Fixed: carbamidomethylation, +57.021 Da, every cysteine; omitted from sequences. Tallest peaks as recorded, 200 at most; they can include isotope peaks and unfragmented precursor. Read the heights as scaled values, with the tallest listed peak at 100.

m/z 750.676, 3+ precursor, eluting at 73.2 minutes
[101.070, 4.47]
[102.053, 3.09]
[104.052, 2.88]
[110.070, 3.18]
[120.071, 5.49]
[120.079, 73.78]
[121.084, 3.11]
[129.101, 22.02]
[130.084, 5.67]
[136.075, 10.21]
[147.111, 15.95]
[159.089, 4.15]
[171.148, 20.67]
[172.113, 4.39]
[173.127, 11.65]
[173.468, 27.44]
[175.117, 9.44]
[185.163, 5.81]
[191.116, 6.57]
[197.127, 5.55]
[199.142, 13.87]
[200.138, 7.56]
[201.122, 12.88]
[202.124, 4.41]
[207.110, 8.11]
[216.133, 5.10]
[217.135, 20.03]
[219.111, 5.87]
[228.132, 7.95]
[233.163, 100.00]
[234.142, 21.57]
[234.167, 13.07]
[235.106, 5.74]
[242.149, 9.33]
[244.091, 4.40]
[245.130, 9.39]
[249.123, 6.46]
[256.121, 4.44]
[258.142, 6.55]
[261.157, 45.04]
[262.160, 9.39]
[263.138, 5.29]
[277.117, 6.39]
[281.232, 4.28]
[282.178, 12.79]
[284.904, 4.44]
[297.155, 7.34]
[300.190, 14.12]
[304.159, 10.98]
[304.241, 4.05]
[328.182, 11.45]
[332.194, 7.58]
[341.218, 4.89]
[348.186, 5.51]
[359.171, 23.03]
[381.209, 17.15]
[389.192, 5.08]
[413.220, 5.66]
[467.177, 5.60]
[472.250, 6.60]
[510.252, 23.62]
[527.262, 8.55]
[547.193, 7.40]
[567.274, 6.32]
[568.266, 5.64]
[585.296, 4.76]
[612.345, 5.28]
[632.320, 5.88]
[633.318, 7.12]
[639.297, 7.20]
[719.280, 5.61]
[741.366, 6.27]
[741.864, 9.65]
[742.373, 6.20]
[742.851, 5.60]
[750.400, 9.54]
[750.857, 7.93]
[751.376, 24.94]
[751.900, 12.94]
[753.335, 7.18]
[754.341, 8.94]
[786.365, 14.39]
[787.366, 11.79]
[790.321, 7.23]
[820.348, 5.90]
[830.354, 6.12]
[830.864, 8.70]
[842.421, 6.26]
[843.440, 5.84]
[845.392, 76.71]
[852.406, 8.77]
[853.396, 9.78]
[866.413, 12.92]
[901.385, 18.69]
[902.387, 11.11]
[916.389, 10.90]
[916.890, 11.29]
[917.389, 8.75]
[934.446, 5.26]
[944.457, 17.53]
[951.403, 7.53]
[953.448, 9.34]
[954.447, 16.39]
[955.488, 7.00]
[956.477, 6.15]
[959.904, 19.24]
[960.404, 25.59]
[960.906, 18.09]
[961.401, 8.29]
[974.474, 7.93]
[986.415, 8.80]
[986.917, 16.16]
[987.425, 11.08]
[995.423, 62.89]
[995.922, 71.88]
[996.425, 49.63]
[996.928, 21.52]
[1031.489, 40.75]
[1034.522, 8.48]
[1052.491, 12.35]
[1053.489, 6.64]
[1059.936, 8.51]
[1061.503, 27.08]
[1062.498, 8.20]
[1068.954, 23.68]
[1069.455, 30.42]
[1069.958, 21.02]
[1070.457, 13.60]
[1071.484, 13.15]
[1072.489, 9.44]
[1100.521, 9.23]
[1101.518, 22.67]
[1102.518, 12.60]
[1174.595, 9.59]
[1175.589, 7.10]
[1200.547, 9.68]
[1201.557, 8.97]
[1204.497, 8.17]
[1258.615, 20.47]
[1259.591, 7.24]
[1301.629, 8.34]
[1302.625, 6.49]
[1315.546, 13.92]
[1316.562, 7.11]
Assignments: 147.111 is y1 +K | 234.142 is y2 +S | 381.209 is y3 +F | 510.252 is y4 +E | 639.297 is y5 +E | 786.365 is y6 +F | 901.385 is y7 +D | 1071.484 is y9 +GL | 1315.546 is y11 +DE | 916.389 is y16 2+ | 959.904 is y17 2+ +S | 995.423 is y18 2+ +A | 1068.954 is y19 2+ +F | 261.157 is b2 +IF | 332.194 is b3 +A | 129.101 is y1-H2O | 130.084 is y1-NH3 | 216.133 is y2-H2O | 986.415 is y18-H2O 2+ | 986.917 is y18-NH3 2+ | 233.163 is a2 | 102.053 is Imm-E | 120.079 is Imm-F | 121.084 is Imm-F isotope | 234.167 is a2 isotope | 262.160 is b2 isotope | 787.366 is y6 isotope | 902.387 is y7 isotope | 916.890 is y16 2+ isotope | 917.389 is y16 2+ 2nd isotope | 960.404 is y17 2+ isotope | 960.906 is y17 2+ 2nd isotope | 961.401 is y17 2+ 3rd isotope | 987.425 is y18-NH3 2+ isotope | 995.922 is y18 2+ isotope | 996.425 is y18 2+ 2nd isotope | 996.928 is y18 2+ 3rd isotope | 1069.455 is y19 2+ isotope | 1069.958 is y19 2+ 2nd isotope | 1070.457 is y19 2+ 3rd isotope | 1072.489 is y9 isotope
Top candidate: IFASGDTDKDEGLDFEEFSK, probability 99%
Modifications: none
Calculated monoisotopic mass: 2249.0012 Da
Share of listed intensity explained: 47%
Bond coverage: 13 of 19

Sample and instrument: The sample is from Labeo rohita. Sample details: material: intestine tissue; treatment: vehicle (PBS injection); time: 48 hours post infection. Proteins were cut into peptides with trypsin. Measured on Orbitrap Fusion (HCD).